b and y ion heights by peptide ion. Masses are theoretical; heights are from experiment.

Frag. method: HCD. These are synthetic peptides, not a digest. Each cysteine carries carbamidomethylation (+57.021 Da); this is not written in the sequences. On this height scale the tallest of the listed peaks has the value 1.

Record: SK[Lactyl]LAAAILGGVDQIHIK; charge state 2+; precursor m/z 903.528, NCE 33
(147.113,0.066) <y(1)>
(260.197,0.071) <y(2)>
(288.155,0.844) <b(2)>
(397.256,0.388) <y(3)>
(401.239,0.617) <b(3)>
(472.277,0.218) <b(4)>
(510.340,0.104) <y(4)>
(527.319,0.040) <b(11)++>
(543.314,0.231) <b(5)>
(614.351,0.319) <b(6)>
(638.398,0.203) <y(5)>
(727.435,0.158) <b(7)>
(753.425,0.119) <y(6)>
(840.519,0.035) <b(8)>
(852.494,0.034) <y(7)>
(909.515,0.204) <y(8)>
(966.537,1.000) <y(9)>
(1079.621,0.861) <y(10)>
(1192.705,0.490) <y(11)>
(1263.742,0.496) <y(12)>
(1334.779,0.357) <y(13)>
(1405.816,0.322) <y(14)>
(1518.900,0.147) <y(15)>

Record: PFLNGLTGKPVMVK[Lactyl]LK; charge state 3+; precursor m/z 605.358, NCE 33
(147.113,0.267) <y(1)>
(245.128,0.444) <b(2)>
(260.197,0.158) <y(2)>
(358.213,0.124) <b(3)>
(443.775,0.158) <y(7)++>
(460.313,0.216) <y(3)>
(472.255,0.030) <b(4)>
(529.277,0.087) <b(5)>
(559.381,0.130) <y(4)>
(586.857,0.035) <y(10)++>
(628.347,0.062) <b(12)++>
(642.361,0.046) <b(6)>
(671.910,0.080) <y(12)++>
(690.422,0.312) <y(5)>
(728.931,0.196) <y(13)++>
(785.473,0.243) <y(14)++>
(789.490,0.144) <y(6)>
(800.430,0.027) <b(8)>
(859.008,0.173) <y(15)++>
(886.543,1.000) <y(7)>
(928.525,0.048) <b(9)>
(1014.638,0.029) <y(8)>
(1071.659,0.133) <y(9)>
(1172.707,0.147) <y(10)>
(1342.813,0.033) <y(12)>

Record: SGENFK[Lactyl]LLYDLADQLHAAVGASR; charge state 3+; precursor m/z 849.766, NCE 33
(145.061,0.119) <b(2)>
(175.119,1.000) <y(1)>
(262.151,0.066) <y(2)>
(274.103,0.164) <b(3)>
(333.188,0.074) <y(3)>
(384.709,0.161) <y(8)++>
(388.146,0.169) <b(4)>
(390.210,0.393) <y(4)>
(489.278,0.234) <y(5)>
(535.215,0.273) <b(5)>
(560.315,0.470) <y(6)>
(562.785,0.141) <b(9)++>
(562.794,0.141) <y(11)++>
(598.313,0.131) <y(12)++>
(631.352,0.622) <y(7)>
(654.855,0.291) <y(13)++>
(712.359,0.249) <b(12)++>
(712.368,0.249) <y(14)++>
(735.331,0.155) <b(6)>
(768.411,0.958) <y(8)>
(793.900,0.366) <y(15)++>
(848.415,0.104) <b(7)>
(850.442,0.479) <y(16)++>
(881.495,0.336) <y(9)>
(906.984,0.405) <y(17)++>
(1007.042,0.133) <y(18)++>
(1009.554,0.288) <y(10)>
(1079.544,0.200) <b(19)++>
(1124.562,0.490) <b(9)>
(1124.581,0.490) <y(11)>
(1137.598,0.217) <y(20)++>
(1195.618,0.441) <y(12)>
(1308.702,0.184) <y(13)>
(1423.710,0.264) <b(12)>
(1423.729,0.264) <y(14)>
(1586.792,0.165) <y(15)>

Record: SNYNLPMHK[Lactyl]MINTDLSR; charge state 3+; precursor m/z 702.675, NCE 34
(175.119,0.305) <y(1)>
(202.082,0.964) <b(2)>
(262.151,0.115) <y(2)>
(353.180,0.013) <y(6)++>
(365.146,0.153) <b(3)>
(375.235,0.504) <y(3)>
(479.188,0.107) <b(4)>
(490.262,0.113) <y(4)>
(575.300,0.025) <y(9)++>
(591.310,0.227) <y(5)>
(592.273,0.100) <b(5)>
(643.830,0.761) <y(10)++>
(689.325,0.041) <b(6)>
(705.353,0.704) <y(6)>
(709.350,0.149) <y(11)++>
(757.876,1.000) <y(12)++>
(814.418,0.273) <y(13)++>
(818.437,0.586) <y(7)>
(871.440,0.175) <y(14)++>
(949.477,0.860) <y(8)>
(952.971,0.226) <y(15)++>
(957.425,0.020) <b(8)>
(1149.593,0.771) <y(9)>
(1286.652,0.314) <y(10)>
(1417.693,0.116) <y(11)>
(1514.745,0.293) <y(12)>
(1515.708,0.229) <b(12)>